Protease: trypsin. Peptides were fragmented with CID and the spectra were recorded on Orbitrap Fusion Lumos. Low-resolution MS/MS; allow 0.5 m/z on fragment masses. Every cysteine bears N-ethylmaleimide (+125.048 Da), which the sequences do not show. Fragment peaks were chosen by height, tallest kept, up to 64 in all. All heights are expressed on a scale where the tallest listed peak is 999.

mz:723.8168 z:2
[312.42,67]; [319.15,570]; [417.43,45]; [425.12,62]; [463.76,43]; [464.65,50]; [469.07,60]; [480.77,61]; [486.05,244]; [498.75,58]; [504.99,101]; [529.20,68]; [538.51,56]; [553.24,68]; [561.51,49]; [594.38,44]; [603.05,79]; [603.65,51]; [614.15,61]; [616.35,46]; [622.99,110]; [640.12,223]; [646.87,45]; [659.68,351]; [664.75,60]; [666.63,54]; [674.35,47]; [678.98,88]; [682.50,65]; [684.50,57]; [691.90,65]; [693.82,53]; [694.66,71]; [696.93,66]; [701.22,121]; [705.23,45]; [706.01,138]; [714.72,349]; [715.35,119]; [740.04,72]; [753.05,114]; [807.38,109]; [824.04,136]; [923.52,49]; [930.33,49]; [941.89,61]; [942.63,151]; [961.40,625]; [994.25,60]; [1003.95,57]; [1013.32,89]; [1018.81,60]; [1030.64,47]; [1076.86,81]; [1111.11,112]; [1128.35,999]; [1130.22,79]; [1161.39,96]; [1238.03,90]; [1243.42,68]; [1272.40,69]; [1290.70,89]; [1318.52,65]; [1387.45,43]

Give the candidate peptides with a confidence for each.
REAECVEADSGR
ID confidence: 99%

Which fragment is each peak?
319.15  y3
504.99  y5
961.40  y8
1161.39  y10
1290.70  y11
486.05  b4
1013.32  b8
1128.35  b9
616.35  y6-H2O
469.07  b4-NH3
714.72  parent-H2O++

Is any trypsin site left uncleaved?
1 altogether: after R1.

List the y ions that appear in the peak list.
y3, y5, y8, y10 and y11.

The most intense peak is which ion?
The ion b9 gives the peak at m/z 1128.35; it corresponds to the first 9 residues (REAECVEAD), charge 1+.

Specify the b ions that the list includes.
b4, b8 and b9.